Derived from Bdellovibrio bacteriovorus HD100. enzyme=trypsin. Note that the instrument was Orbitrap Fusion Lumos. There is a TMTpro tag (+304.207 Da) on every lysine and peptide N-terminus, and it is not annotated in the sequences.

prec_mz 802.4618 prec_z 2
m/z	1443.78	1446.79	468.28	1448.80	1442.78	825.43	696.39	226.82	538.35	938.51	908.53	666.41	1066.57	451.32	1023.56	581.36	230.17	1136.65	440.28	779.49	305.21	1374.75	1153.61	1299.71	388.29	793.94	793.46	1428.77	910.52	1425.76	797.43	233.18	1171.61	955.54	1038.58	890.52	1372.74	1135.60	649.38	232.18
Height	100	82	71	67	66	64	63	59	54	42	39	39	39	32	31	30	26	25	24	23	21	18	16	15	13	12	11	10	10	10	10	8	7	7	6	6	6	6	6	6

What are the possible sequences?
#1 YIDELQSK (prob. 99%)

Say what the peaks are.
cleaved tag = 305.21; a1 = 440.28; y1 = 451.32; b1 = 468.28; y2 = 538.35; b2 = 581.36; y3-NH3 = 649.38; y3 = 666.41; b3 = 696.39; y4 = 779.49; p-H2O 2+ = 793.46; p-NH3 2+ = 793.94; a4 = 797.43; b4 = 825.43; y5-H2O = 890.52; y5 = 908.53; a5 = 910.52; b5 = 938.51; y6 = 1023.56; a6 = 1038.58; b6 = 1066.57; b7-H2O = 1135.60; y7 = 1136.65; b7 = 1153.61

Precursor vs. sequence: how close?
The m/z calculates to 802.4630, so the error is -1.5 ppm.